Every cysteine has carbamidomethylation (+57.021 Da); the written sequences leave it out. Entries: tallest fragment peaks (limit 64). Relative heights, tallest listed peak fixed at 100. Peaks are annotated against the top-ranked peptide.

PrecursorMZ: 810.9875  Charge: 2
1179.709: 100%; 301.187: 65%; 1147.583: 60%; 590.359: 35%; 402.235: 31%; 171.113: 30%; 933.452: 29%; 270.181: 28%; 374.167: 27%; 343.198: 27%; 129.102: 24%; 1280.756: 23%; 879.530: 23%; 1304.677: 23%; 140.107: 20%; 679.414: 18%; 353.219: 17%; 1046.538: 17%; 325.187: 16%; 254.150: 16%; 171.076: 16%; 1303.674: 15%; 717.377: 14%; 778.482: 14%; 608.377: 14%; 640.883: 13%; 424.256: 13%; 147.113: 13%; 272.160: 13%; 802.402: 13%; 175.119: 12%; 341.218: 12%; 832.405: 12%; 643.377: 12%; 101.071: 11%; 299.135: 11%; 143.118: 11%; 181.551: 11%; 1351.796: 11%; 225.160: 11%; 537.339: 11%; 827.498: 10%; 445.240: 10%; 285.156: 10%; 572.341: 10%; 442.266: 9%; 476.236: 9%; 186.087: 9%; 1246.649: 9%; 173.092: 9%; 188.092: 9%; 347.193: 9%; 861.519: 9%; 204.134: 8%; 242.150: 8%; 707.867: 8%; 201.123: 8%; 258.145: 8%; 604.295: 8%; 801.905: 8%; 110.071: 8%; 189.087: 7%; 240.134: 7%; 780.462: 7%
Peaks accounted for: 129.102 [y1-H2O], 143.118 [a2], 147.113 [y1], 171.113 [b2], 204.134 [y2], 242.150 [AVA internal], 254.150 [VAT-H2O internal], 270.181 [b3], 272.160 [VAT internal], 301.187 [y3], 341.218 [b4], 343.198 [AVAT internal], 353.219 [PAK(prop) internal], 402.235 [y4], 424.256 [b5-H2O], 442.266 [b5], 537.339 [PAK(prop)K(prop) internal], 572.341 [y6], 590.359 [y11++], 608.377 [PAK(prop)K(prop)A internal], 640.883 [y12++], 643.377 [y7], 679.414 [PAK(prop)K(prop)AA internal], 827.498 [y8], 1179.709 [y11], 1280.756 [y12], 1351.796 [y13]
First choice: VAVATPAK(prop)K(prop)AAVTPGK
Probability: 90%
PTMs: propionylation on K8 and propionylation on K9; Error: -0.4 ppm; Cleavages seen: 11 of 15; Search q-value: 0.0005; Taxon: Homo sapiens

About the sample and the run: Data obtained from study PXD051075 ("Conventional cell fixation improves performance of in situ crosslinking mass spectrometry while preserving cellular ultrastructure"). The study's record names Escherichia coli and Homo sapiens. Conditions of this sample: strain: A549; material: cells; treatment: 4% formaldehyde fixation; dose: 1 mM labeling reagent; time: 30 min labeling; medium: Ham's F-12K with 10% FBS. Peptides were produced with trypsin as the protease. Fragment spectra were generated by HCD and measured on Orbitrap Eclipse.